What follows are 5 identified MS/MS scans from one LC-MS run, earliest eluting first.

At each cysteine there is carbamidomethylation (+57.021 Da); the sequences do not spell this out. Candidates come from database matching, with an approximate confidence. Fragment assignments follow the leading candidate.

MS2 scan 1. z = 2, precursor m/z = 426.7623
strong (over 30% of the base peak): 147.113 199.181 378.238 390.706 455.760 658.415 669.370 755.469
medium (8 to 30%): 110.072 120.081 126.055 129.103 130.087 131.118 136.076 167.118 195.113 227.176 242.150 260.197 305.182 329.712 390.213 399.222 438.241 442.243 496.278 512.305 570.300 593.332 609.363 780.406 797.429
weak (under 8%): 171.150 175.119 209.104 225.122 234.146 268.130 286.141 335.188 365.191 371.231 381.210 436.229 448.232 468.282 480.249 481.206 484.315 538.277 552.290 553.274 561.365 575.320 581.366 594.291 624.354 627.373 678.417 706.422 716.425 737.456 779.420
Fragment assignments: 129.103: y1-H2O, 130.087: y1-NH3, 147.113: y1, 167.118: a2, 195.113: b2, 260.197: y2, 268.130: PST-H2O internal, 286.141: PST internal, 329.712: y6²⁺, 378.238: y7²⁺, 480.249: b5, 496.278: PPSTL internal, 561.365: y5, 575.320: b6-H2O, 593.332: b6, 609.363: PPSTLL internal, 658.415: y6, 678.417: a7, 706.422: b7, 737.456: y7-H2O, 755.469: y7
First choice: PPPSTLLK
Certainty: 0.99
Precursor error: -1.9 ppm
Protein match: Small ribosomal subunit protein uS15m (MRPS15, P82914)
Residues: 67-74
Taxon: Homo sapiens

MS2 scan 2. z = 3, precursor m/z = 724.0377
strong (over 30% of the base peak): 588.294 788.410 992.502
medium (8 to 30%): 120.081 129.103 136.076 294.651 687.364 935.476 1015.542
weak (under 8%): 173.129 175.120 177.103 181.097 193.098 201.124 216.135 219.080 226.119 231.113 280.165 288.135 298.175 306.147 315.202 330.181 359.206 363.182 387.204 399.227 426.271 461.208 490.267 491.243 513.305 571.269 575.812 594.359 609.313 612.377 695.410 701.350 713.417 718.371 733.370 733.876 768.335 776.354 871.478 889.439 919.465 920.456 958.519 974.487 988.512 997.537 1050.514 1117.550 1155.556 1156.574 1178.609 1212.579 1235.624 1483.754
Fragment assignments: 120.081: F immonium, 136.076: Y immonium, 173.129: TV-CO internal, 175.120: y1, 201.124: TV internal, 216.135: SK internal, 226.119: PQ internal, 288.135: GFT-H2O internal, 294.651: y5²⁺, 298.175: b3-NH3, 306.147: GFT internal, 315.202: b3, 363.182: y3, 399.227: b8-NH3²⁺, 426.271: KPTV internal, 491.243: y4, 513.305: b5, 571.269: y5-NH3, 588.294: y5, 594.359: b6-H2O, 609.313: b13-H2O²⁺, 612.377: b6, 687.364: y6, 695.410: b7-H2O, 713.417: b7, 718.371: prec-NH3³⁺, 733.370: b15-H2O²⁺, 733.876: b15-NH3²⁺, 788.410: y7, 871.478: b9, 919.465: y18-H2O²⁺, 935.476: y8, 958.519: b10, 974.487: y9-H2O, 992.502: y9, 997.537: b11-H2O, 1015.542: b11, 1155.556: y10, 1178.609: b12, 1212.579: y11, 1235.624: b13, 1483.754: b15
First choice: VSKPTVTTGSGYGFTVPQGMR
Certainty: 0.99
Precursor error: +1.1 ppm
Protein match: V-set and immunoglobulin domain-containing protein 4 (VSIG4, Q9Y279)
Residues: 140-160
Taxon: Homo sapiens

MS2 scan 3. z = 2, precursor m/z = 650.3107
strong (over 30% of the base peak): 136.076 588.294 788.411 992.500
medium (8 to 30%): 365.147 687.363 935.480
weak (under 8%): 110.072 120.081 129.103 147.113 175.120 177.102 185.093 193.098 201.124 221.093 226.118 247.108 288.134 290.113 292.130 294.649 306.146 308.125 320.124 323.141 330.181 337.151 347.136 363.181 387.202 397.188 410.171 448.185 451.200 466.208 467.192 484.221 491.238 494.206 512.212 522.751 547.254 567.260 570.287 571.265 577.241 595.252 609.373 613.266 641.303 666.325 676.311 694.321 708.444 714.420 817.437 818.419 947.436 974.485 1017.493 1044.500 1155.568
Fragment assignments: 120.081: F immonium, 136.076: Y immonium, 175.120: y1, 193.098: GY-CO internal, 201.124: TV internal, 221.093: GY internal, 226.118: PQ internal, 288.134: GFT-H2O internal, 290.113: b3-H2O, 306.146: GFT internal, 308.125: b3, 337.151: a4, 347.136: b4-H2O, 363.181: y3, 365.147: b4, 484.221: a5, 491.238: y4, 494.206: b5-H2O, 512.212: b5, 571.265: y5-NH3, 588.294: y5, 595.252: b6-H2O, 613.266: b6, 641.303: prec-H2O²⁺, 687.363: y6, 694.321: b7-H2O, 788.411: y7, 935.480: y8, 974.485: y9-H2O, 992.500: y9, 1155.568: y10
First choice: SGYGFTVPQGMR
Certainty: 0.99
Precursor error: -0.7 ppm
Protein match: V-set and immunoglobulin domain-containing protein 4 (VSIG4, Q9Y279)
Residues: 149-160
Taxon: Homo sapiens

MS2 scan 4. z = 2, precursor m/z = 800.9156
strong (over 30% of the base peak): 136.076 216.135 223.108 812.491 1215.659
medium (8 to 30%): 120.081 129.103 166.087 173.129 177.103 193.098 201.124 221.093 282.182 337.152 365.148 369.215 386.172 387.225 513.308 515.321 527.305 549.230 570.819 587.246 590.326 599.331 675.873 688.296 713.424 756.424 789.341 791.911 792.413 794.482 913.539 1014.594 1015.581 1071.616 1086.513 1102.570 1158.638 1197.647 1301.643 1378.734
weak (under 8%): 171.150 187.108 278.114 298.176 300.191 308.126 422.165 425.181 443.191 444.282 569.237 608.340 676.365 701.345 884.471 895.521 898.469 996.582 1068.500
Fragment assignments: 120.081: F immonium, 136.076: Y immonium, 166.087: y1, 173.129: a2, 187.108: SV internal, 193.098: GY-CO internal, 201.124: b2, 216.135: SK internal, 221.093: GY internal, 223.108: y2, 278.114: GYG internal, 282.182: b3-H2O, 298.176: PTV internal, 300.191: b3, 308.126: SGY internal, 365.148: GSGY internal, 369.215: b4-H2O, 386.172: y3, 387.225: b4, 425.181: y4-H2O, 443.191: y4, 515.321: b5, 527.305: b11-H2O²⁺, 569.237: y6-H2O, 570.819: b12-H2O²⁺, 587.246: y6, 599.331: b13-H2O²⁺, 608.340: b13²⁺, 688.296: y7, 713.424: b7, 789.341: y8, 791.911: prec-H2O²⁺, 792.413: prec-H2O²⁺ isotope, 794.482: b8-H2O, 812.491: b8, 895.521: b9-H2O, 913.539: b9, 996.582: b10-H2O, 1014.594: b10, 1068.500: y11-H2O, 1071.616: b11, 1086.513: y11, 1158.638: b12, 1197.647: b13-H2O, 1215.659: b13, 1301.643: y13, 1378.734: b14
First choice: LSVSKPTVTTGSGYGF
Certainty: 0.99
Precursor error: +1.4 ppm
Protein match: V-set and immunoglobulin domain-containing protein 4 (VSIG4, Q9Y279)
Residues: 138-153
Taxon: Homo sapiens

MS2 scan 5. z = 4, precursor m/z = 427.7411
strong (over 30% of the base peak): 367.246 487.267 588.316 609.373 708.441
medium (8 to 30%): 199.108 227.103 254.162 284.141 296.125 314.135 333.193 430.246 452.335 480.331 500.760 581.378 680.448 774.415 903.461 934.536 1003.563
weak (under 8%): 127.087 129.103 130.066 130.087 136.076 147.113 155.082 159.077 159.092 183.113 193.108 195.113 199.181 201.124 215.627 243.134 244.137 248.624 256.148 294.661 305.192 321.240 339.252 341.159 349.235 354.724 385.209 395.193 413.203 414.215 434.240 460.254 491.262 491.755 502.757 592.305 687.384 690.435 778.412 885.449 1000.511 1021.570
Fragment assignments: 127.087: GP-CO internal, 129.103: y1-H2O, 130.087: y1-NH3, 147.113: y1, 155.082: GP internal, 159.077: TG internal, 159.092: W immonium, 183.113: VT-H2O internal, 199.108: PE-CO internal, 201.124: VT internal, 215.627: y3²⁺, 227.103: PE internal, 243.134: LE internal, 244.137: y4²⁺, 254.162: b2, 284.141: PW internal, 294.661: y5²⁺, 296.125: PES-H2O internal, 305.192: b5²⁺, 314.135: PES internal, 333.193: y2, 339.252: a3, 341.159: GPW internal, 349.235: b3-H2O, 354.724: b6²⁺, 367.246: b3, 413.203: VPES internal, 430.246: y3, 452.335: a4, 480.331: b4, 487.267: y4, 491.755: y9-H2O²⁺, 500.760: y9²⁺, 581.378: a5, 588.316: y5, 609.373: b5, 680.448: a6, 687.384: y6, 690.435: b6-H2O, 708.441: b6, 774.415: y7, 885.449: y8-H2O, 903.461: y8, 934.536: b8, 1000.511: y9, 1003.563: b9-H2O, 1021.570: b9
First choice: RPILEVPESVTGPWK
Certainty: 0.99
Precursor error: -0.2 ppm
Protein match: V-set and immunoglobulin domain-containing protein 4 (VSIG4, Q9Y279)
Residues: 20-34
Taxon: Homo sapiens

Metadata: Sample source (organism): Homo sapiens. Peptides were fragmented with HCD.